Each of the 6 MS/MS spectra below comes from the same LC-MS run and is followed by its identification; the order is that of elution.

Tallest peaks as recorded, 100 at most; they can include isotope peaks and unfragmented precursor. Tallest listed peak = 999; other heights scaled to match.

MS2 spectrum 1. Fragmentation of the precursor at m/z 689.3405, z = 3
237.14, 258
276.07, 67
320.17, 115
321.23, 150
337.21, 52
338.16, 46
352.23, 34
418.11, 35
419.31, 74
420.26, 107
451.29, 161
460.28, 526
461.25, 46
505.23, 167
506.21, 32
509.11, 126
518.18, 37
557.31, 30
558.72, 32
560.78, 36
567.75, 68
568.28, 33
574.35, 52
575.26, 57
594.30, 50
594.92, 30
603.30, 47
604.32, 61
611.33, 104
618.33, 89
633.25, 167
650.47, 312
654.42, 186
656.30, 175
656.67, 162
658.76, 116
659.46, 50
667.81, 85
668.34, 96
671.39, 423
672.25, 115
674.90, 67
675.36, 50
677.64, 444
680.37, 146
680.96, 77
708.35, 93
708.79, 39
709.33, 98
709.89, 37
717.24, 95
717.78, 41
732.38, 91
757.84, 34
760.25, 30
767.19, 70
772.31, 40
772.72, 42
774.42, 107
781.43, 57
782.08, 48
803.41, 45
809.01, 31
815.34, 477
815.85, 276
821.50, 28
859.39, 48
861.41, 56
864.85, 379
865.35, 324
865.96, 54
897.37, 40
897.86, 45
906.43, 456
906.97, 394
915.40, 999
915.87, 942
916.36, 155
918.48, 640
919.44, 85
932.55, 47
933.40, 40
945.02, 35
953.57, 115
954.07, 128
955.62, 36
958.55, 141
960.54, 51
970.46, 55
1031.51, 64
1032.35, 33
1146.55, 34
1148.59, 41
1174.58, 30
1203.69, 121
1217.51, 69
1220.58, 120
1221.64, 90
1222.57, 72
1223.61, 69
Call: VHTVPDRDDVAEVQWSGR - 0.99
Precursor error: +0.9 ppm
Share of listed intensity explained: 29%
Protein: XoxI (KY5_0079, A0A291Q0S4)
Residues: 90-107
Peak annotations: 505.23 (y(4)), 633.25 (y(5)), 732.38 (y(6)), 861.41 (y(7)), 932.55 (y(8)), 1031.51 (y(9)), 1146.55 (y(10)), 709.33 (y(12)++), 815.34 (y(14)++), 864.85 (y(15)++), 915.40 (y(16)++), 656.67 (y(17)+++), 237.14 (b(2)), 567.75 (b(10)++), 603.30 (b(11)++), 667.81 (b(12)++), 717.24 (b(13)++), 781.43 (b(14)++), 320.17 (b(3)-H2O), 419.31 (b(4)-H2O), 658.76 (b(12)-H2O++), 708.35 (b(13)-H2O++), 506.21 (y(4) 13C), 1032.35 (y(9) 13C)

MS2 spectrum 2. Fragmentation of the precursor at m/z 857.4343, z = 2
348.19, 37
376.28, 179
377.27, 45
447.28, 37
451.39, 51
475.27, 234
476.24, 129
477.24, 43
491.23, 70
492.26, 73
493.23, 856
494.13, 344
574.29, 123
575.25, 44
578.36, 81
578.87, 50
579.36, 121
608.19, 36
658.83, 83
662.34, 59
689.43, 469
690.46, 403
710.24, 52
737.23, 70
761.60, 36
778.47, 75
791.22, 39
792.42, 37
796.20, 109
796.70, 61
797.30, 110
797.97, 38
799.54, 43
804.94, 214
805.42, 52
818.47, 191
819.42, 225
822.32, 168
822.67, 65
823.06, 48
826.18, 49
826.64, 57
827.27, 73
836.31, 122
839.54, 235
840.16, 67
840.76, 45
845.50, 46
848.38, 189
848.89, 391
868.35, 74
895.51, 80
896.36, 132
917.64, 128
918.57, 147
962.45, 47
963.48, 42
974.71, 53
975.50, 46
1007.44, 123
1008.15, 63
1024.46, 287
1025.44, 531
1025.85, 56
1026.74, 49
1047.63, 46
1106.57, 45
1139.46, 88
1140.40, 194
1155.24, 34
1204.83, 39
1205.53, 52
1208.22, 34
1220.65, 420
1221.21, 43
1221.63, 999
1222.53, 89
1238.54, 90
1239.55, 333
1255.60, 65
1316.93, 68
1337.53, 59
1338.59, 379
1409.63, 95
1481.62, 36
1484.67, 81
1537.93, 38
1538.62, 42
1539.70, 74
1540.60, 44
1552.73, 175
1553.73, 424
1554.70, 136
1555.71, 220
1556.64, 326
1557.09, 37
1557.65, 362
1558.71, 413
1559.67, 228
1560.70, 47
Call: [TMTpro]-AVVDEVGMDGFNR at M+1 - 0.98
Share of listed intensity explained: 31%
Protein: Putative hydrolase (KY5_4448, A0A291QD76)
Residues: 332-344
Peak annotations: 493.23 (y(4)), 608.19 (y(5)), 796.20 (y(7)), 895.51 (y(8)), 1024.46 (y(9)), 1139.46 (y(10)), 1238.54 (y(11)), 1337.53 (y(12)), 376.28 (b(1)), 574.29 (b(3)), 689.43 (b(4)), 818.47 (b(5)), 917.64 (b(6)), 1220.65 (b(9)), 1538.62 (b(12)), 1007.44 (y(9)-NH3), 348.19 (a(1)), 447.28 (a(2)), 475.27 (b(2) or y(4)-H2O), 848.89 (parent-NH3++), 377.27 (b(1) 13C), 494.13 (y(4) 13C), 575.25 (b(3) 13C)

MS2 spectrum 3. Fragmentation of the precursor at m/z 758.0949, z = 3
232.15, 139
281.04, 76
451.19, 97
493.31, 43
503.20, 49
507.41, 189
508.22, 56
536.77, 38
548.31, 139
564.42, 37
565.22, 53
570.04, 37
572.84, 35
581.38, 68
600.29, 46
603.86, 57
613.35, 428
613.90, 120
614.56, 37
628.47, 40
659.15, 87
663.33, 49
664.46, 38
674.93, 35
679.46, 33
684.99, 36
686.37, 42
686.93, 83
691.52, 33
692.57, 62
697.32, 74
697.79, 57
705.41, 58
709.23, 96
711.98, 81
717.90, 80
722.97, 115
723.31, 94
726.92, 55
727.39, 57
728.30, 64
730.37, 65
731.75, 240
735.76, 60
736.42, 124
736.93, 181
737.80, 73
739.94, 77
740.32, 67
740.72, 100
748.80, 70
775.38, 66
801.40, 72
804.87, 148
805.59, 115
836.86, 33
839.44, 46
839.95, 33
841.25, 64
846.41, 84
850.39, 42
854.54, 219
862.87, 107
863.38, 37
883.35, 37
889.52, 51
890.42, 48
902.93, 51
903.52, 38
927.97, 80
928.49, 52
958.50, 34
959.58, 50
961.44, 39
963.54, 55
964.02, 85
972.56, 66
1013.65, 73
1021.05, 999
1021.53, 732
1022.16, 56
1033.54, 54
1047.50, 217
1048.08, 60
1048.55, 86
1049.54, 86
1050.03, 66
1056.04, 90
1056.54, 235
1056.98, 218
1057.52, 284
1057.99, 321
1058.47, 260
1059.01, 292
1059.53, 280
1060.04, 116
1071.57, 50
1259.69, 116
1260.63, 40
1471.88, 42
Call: [TMTpro]-YIK[TMTpro]PDFVHVFAN[Deamidated]GR - 0.99
Precursor error: -1.4 ppm
Share of listed intensity explained: 34%
Peak annotations: 232.15 (y(2)), 565.22 (y(5)), 801.40 (y(7)), 451.19 (y(8)++), 1047.50 (y(9)), 1259.69 (y(11)), 846.41 (y(12)++), 581.38 (b(2)), 1013.65 (b(3)), 507.41 (b(3)++), 613.35 (b(5)++), 686.93 (b(6)++), 1471.88 (b(7)), 736.93 (b(7)++), 804.87 (b(8)++), 854.54 (b(9)++), 927.97 (b(10)++), 964.02 (b(11)++), 1021.05 (b(12)++), 1049.54 (b(13)++), 548.31 (y(5)-NH3), 1260.63 (y(11) 13C)

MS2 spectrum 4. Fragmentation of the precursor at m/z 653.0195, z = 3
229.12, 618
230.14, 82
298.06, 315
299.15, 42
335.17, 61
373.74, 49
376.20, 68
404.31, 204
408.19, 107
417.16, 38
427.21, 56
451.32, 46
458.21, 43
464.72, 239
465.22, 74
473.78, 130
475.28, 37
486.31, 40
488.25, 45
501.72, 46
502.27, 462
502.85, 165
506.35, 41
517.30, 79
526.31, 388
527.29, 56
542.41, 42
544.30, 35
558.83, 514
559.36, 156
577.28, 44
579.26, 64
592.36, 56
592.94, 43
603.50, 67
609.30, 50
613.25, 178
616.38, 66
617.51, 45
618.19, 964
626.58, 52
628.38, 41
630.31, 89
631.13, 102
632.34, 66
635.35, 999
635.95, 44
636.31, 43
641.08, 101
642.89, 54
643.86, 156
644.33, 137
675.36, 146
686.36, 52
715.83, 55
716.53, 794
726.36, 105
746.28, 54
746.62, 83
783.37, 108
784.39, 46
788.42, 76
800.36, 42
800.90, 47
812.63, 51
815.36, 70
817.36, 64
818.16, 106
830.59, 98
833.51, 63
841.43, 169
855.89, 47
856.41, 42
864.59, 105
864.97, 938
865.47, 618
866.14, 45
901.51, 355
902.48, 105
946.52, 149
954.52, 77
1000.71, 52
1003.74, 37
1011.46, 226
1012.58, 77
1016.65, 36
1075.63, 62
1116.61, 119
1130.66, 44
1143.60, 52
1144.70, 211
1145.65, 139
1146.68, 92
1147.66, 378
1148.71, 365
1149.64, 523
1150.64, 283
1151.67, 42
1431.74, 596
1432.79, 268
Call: [TMTpro]-AAEVASLGIDAEPAEPL - 0.90
Precursor error: -0.5 ppm
Share of listed intensity explained: 38%
Protein: 4'-phosphopantetheinyl transferase entD (KY5_0438, A0A291Q1T9)
Residues: 106-122
Peptide ends: one end was not made by the enzyme
Peak annotations: 229.12 (y(2)), 526.31 (y(5)), 726.36 (y(7)), 841.43 (y(8)), 954.52 (y(9)), 1011.46 (y(10)), 376.20 (b(1)), 675.36 (b(4)), 833.51 (b(6)), 946.52 (b(7)), 473.78 (b(7)++), 502.27 (b(8)++), 1116.61 (b(9)), 558.83 (b(9)++), 616.38 (b(10)++), 1431.74 (b(12)), 716.53 (b(12)++), 864.97 (b(15)++), 642.89 (b(11)-H2O++), 855.89 (b(15)-H2O++), 527.29 (y(5) 13C), 1012.58 (y(10) 13C), 1432.79 (b(12) 13C)

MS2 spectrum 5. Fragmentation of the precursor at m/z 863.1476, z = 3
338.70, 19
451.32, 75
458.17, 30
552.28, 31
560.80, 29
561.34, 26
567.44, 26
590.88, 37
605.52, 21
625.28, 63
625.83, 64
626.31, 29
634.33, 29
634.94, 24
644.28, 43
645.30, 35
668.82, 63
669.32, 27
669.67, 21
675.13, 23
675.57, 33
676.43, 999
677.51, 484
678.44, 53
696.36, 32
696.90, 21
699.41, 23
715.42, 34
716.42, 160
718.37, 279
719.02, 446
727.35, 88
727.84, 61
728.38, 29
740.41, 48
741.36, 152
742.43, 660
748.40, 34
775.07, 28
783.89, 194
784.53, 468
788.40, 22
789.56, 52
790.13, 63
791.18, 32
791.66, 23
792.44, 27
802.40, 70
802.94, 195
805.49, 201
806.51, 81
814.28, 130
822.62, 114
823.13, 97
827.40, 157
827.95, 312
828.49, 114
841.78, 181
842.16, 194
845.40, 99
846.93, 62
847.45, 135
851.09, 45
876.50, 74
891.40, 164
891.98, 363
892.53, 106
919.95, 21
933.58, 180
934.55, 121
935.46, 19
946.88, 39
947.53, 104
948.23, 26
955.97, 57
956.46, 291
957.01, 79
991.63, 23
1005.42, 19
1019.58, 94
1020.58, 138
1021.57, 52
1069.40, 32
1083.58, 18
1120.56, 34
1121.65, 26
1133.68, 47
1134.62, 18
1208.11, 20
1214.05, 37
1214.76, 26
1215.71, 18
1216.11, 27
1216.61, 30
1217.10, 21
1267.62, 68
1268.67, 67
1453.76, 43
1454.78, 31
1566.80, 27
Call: [TMTpro]-NVTDTALTFSVLSGAEPQK[TMTpro] at M+1 - 0.99
Share of listed intensity explained: 51%
Protein: N-carbamoylputrescine amidase (KY5_6137c, A0A291QI86)
Residues: 209-227
Peak annotations: 451.32 (y(1)), 676.43 (y(3)), 805.49 (y(4)), 933.58 (y(6)), 1020.58 (y(7)), 1133.68 (y(8)), 784.53 (y(12)++), 1019.58 (b(7)), 1120.56 (b(8)), 1267.62 (b(9)), 634.33 (b(9)++), 1453.76 (b(11)), 727.35 (b(11)++), 1566.80 (b(12)), 783.89 (b(12)++), 827.95 (b(13)++), 891.98 (b(15)++), 956.46 (b(16)++), 716.42 (b(4)-H2O), 718.37 (b(11)-H2O++), 847.45 (b(14)-H2O++ or b(14)-NH3++), 677.51 (y(3) 13C), 806.51 (y(4) 13C), 934.55 (y(6) 13C), 1021.57 (y(7) 13C), 1121.65 (b(8) 13C), 1134.62 (y(8) 13C), 1268.67 (b(9) 13C), 1454.78 (b(11) 13C)

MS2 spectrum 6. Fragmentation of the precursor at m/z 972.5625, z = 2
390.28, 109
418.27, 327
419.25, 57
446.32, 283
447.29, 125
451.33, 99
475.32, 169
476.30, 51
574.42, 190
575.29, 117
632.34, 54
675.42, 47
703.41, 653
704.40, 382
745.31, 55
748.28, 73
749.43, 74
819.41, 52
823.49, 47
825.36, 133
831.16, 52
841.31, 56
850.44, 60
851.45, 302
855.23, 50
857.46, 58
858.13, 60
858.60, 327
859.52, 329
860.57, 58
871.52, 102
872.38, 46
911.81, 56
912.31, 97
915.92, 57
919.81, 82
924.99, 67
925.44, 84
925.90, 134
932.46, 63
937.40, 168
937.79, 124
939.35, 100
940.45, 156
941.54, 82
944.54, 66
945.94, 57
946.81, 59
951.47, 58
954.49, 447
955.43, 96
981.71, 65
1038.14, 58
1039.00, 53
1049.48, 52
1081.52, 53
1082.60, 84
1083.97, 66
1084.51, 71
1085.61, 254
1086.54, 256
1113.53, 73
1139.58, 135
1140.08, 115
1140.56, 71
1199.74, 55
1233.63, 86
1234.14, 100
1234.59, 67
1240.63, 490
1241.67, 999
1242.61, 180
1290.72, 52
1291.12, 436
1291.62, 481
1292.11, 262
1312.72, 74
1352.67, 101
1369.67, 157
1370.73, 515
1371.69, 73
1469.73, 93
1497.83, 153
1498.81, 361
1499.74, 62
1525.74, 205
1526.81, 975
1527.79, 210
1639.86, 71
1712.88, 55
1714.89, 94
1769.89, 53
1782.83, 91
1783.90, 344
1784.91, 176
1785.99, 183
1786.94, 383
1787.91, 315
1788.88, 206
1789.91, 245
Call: [TMTpro]-IGVEPAVDILADAVTR at M+1 - 0.99
Share of listed intensity explained: 26%
Protein: N-acetylglucosamine kinase of eukaryotic type (KY5_2804, A0A291Q869)
Residues: 42-57
Peak annotations: 446.32 (y(4)), 632.34 (y(6)), 745.31 (y(7)), 858.60 (y(8)), 1240.63 (y(12)), 1369.67 (y(13)), 1525.74 (y(15)), 418.27 (b(1)), 475.32 (b(2)), 574.42 (b(3)), 703.41 (b(4)), 871.52 (b(6)), 1085.61 (b(8)), 1497.83 (b(12)), 1352.67 (y(13)-NH3), 390.28 (a(1)), 675.42 (a(4)), 1639.86 (a(14)), 419.25 (b(1) 13C), 476.30 (b(2) 13C), 704.40 (b(4) 13C), 872.38 (b(6) 13C)

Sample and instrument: Sample organism: Streptomyces formicae. Sample details: material: whole-cell biomass; medium: SFM agar; time: 5 days growth. Digestion was done with trypsin. For these measurements the instrument was Orbitrap Eclipse and fragmentation was done by CID. MS2 resolution: low (0.5 m/z tolerance).